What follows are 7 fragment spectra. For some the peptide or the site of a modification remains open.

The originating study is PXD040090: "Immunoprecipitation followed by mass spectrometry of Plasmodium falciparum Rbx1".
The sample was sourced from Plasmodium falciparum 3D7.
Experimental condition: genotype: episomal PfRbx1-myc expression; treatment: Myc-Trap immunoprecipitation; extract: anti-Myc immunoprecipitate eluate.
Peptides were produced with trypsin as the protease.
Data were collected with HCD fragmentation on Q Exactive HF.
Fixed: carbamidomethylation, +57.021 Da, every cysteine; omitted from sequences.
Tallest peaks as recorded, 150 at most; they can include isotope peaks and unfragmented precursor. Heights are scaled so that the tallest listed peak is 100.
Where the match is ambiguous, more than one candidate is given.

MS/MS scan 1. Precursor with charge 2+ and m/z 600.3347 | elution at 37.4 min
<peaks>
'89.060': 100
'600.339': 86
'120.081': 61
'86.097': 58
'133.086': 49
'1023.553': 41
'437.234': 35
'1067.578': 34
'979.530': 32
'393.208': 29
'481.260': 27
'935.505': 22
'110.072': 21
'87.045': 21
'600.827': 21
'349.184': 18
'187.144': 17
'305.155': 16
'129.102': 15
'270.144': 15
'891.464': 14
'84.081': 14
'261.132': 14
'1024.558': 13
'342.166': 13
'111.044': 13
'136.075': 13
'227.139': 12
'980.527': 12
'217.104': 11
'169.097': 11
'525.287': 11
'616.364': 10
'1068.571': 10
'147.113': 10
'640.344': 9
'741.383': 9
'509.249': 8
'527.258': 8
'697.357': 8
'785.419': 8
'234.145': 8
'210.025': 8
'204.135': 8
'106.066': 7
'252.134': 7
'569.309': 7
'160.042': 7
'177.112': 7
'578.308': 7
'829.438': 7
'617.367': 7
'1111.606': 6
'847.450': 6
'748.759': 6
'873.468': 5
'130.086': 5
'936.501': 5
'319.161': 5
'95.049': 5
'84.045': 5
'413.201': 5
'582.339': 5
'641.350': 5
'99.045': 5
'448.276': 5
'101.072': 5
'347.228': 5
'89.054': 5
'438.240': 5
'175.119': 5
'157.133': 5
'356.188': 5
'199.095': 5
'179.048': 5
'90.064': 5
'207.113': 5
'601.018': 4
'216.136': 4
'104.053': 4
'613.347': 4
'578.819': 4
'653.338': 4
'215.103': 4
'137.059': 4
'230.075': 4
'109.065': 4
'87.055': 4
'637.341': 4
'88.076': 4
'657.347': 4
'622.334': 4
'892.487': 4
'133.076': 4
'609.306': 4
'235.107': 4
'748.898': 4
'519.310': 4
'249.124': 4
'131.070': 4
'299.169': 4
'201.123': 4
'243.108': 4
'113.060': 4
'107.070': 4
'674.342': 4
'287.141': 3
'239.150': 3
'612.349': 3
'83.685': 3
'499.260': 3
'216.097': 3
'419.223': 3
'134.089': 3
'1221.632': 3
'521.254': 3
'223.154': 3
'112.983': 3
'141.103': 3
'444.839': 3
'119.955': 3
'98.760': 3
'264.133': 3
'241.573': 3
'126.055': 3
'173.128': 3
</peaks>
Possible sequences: no peptide assigned

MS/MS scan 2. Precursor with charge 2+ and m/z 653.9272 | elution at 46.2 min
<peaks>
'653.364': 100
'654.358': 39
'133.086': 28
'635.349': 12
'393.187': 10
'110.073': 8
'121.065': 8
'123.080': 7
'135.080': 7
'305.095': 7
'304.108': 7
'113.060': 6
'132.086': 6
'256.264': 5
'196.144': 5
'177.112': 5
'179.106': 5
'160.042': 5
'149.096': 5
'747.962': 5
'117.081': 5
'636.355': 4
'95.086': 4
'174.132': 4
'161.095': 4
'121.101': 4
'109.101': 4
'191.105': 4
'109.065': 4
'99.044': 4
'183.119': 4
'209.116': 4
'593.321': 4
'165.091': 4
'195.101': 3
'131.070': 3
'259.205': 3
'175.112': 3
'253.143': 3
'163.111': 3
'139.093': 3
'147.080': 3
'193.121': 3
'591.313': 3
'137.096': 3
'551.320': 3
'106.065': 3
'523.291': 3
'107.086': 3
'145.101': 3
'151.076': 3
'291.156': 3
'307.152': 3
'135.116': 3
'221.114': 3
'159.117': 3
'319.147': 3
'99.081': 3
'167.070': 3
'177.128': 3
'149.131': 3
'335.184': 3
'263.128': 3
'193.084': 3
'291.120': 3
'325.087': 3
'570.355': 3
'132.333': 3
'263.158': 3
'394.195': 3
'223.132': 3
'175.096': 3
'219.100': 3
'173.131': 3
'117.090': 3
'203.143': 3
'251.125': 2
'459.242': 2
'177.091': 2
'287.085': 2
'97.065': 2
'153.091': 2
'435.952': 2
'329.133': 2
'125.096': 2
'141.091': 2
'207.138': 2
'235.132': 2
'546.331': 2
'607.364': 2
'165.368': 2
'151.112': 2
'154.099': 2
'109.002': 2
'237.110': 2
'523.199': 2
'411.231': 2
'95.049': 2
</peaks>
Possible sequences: no peptide assigned

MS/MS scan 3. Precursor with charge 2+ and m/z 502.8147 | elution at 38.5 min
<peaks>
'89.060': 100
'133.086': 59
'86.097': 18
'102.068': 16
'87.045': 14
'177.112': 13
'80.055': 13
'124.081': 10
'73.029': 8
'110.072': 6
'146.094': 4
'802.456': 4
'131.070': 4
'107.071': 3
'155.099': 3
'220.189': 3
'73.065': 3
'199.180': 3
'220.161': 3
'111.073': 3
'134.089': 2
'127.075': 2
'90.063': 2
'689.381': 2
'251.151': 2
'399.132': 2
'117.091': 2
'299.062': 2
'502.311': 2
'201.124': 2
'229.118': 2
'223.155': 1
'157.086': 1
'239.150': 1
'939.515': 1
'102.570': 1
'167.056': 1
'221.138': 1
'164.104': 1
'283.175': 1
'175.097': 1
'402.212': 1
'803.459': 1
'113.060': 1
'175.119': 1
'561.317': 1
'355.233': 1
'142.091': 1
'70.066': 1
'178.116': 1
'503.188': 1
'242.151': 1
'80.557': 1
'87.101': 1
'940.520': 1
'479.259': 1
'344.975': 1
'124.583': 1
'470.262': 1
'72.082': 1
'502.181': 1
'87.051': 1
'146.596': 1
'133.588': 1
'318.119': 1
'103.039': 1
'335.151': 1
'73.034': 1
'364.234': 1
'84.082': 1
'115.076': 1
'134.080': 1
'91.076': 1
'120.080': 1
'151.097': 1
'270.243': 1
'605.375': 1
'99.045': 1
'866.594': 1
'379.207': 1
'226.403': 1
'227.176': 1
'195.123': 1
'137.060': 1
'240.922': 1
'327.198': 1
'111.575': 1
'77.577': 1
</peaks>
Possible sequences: no peptide assigned

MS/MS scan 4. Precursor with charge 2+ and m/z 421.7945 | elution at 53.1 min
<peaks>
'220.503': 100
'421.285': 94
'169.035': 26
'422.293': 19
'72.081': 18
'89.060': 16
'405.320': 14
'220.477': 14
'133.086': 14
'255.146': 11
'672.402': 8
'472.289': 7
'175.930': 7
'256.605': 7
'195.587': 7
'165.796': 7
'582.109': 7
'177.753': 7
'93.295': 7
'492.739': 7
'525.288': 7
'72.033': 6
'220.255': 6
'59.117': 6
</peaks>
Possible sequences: not identified

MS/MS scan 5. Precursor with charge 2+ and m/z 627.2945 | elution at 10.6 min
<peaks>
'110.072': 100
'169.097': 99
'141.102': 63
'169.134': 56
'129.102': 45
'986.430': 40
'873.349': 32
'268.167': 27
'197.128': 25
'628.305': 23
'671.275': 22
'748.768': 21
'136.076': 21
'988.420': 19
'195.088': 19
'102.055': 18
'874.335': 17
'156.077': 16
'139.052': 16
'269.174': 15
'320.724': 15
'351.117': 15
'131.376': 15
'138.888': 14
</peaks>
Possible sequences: unknown

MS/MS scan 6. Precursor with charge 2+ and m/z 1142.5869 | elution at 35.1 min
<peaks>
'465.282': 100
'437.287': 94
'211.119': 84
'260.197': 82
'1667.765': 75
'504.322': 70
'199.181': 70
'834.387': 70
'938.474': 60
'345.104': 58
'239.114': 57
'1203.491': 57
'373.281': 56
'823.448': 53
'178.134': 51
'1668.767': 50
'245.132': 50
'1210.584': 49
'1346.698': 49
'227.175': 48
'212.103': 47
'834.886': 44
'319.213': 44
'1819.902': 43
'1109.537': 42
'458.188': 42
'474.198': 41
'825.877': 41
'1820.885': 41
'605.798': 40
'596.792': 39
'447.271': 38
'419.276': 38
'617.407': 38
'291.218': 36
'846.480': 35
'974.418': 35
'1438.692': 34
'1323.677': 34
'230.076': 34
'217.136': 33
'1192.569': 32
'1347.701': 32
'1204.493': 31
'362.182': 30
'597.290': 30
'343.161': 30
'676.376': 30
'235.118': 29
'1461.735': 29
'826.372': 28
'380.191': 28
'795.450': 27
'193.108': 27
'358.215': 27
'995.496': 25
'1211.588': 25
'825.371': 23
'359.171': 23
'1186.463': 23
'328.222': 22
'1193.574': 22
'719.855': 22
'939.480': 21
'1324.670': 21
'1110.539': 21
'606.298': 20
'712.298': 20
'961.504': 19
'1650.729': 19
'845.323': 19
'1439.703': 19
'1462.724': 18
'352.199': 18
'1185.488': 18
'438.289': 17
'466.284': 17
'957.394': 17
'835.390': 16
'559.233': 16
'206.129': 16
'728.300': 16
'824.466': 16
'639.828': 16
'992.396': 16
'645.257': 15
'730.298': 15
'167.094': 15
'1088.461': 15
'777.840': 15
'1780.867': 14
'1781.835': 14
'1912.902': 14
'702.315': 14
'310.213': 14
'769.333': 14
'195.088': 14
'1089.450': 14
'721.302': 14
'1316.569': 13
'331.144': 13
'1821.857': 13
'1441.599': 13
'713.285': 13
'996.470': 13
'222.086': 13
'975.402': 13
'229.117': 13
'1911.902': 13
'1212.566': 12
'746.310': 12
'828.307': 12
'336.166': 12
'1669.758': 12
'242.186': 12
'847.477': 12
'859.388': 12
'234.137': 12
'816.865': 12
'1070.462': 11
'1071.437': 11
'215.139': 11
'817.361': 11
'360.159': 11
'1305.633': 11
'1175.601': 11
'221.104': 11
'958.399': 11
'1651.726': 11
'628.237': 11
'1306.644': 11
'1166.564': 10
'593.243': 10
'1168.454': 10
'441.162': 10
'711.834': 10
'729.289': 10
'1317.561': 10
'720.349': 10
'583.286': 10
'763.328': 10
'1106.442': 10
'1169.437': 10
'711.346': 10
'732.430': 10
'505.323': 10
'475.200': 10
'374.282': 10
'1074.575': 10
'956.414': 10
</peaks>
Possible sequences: no confident match

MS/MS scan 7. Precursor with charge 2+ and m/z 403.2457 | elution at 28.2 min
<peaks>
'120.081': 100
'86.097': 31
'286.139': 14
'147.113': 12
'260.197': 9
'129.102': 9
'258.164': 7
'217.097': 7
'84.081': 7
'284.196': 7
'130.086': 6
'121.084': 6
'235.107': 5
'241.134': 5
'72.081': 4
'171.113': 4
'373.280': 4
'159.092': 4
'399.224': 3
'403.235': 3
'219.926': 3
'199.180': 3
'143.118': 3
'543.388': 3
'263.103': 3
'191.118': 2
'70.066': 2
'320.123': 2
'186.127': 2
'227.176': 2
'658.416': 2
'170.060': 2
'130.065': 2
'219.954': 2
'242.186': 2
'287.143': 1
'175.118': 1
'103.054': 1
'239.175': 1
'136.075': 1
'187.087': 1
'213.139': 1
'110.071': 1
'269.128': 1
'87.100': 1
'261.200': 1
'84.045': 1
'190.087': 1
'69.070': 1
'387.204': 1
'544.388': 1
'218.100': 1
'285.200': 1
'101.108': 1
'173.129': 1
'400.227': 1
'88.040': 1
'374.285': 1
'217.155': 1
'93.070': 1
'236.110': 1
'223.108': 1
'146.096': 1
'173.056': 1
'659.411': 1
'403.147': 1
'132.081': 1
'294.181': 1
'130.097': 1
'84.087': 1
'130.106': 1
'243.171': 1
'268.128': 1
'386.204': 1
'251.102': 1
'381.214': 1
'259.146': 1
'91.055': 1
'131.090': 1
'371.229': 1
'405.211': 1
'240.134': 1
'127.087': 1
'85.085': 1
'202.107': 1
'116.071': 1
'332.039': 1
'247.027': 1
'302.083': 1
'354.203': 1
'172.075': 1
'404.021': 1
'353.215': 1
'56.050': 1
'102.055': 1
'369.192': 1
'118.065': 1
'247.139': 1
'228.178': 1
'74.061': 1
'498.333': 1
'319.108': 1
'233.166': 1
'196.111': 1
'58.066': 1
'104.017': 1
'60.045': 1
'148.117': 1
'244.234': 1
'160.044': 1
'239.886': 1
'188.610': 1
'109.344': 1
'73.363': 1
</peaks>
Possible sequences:
#1 FDGILLK	good
Annotated peaks: 84.081 is imm K-NH3, 85.085 is imm K-NH3 13C, 86.097 is imm L/I, 87.100 is imm L/I 13C, 88.040 is imm D, 101.108 is imm K, 120.081 is imm F, 121.084 is imm F 13C, 129.102 is y1-H2O, 130.086 is y1-NH3, 131.090 is y1-NH3 13C, 143.118 is int. GI-CO, 147.113 is y1, 148.117 is y1 13C, 171.113 is int. GI, 173.056 is int. DG, 199.180 is int. IL-CO, 227.176 is int. IL, 228.178 is int. IL 13C, 235.107 is a2, 236.110 is a2 13C, 242.186 is y2-H2O, 243.171 is y2-NH3, 260.197 is y2, 261.200 is y2 13C, 263.103 is b2, 284.196 is int. GIL, 285.200 is int. GIL 13C, 286.139 is int. DGI, 287.143 is int. DGI 13C, 320.123 is b3, 373.280 is y3, 374.285 is y3 13C, 399.224 is int. DGIL, 400.227 is int. DGIL 13C, 543.388 is y5, 544.388 is y5 13C, 658.416 is y6